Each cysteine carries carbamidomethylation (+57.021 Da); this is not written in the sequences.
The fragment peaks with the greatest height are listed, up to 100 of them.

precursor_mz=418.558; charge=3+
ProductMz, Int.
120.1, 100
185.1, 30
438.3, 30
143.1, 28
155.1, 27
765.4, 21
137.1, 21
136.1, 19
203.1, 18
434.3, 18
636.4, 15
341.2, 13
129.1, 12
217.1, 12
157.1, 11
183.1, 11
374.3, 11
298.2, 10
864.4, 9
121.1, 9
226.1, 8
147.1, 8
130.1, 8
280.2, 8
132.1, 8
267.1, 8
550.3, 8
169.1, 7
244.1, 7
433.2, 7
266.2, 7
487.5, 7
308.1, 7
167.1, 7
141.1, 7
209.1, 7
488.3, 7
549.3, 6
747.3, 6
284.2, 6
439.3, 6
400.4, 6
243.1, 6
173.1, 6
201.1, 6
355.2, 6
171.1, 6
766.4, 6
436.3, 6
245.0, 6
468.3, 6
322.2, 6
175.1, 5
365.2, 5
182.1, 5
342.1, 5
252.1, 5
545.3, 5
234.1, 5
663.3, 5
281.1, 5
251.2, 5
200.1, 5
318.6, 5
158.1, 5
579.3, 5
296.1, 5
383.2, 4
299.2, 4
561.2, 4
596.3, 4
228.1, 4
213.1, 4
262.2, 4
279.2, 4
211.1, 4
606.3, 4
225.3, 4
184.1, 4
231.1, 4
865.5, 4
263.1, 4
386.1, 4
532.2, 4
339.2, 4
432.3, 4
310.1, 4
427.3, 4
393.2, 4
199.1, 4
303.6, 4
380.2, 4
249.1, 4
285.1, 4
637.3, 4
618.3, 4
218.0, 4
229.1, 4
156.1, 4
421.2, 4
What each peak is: 120.1 [imm(F)], 185.1 [y1], 234.1 [a2], 298.2 [y2], 374.3 [y6-H2O++], 434.3 [y3], 549.3 [y4], 636.4 [y5], 637.3 [y5 isotope], 765.4 [y6], 766.4 [y6 isotope], 864.4 [y7], 865.5 [y7 isotope]
Best hit: FNQVESDK[Label:13C(6)15N(2)]LR[Label:13C(6)15N(4)] (99%)
PTMs: a heavy SILAC label on K8 and a heavy SILAC label on R10
Calculated mass: 1252.6531 Da
Explained intensity: 28%
Backbone bonds with an ion: 7 of 9
Source protein: Polypeptide N-acetylgalactosaminyltransferase 2 (GALNT2, Q10471)
Protein positions: 104-113
Observed mass: 1252.652 Da

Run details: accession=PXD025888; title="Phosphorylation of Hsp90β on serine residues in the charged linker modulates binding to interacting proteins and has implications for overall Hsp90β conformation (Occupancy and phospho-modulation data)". The sample analysed here came from Homo sapiens. Recorded on Orbitrap Fusion. Fragment tolerance: 0.5 m/z.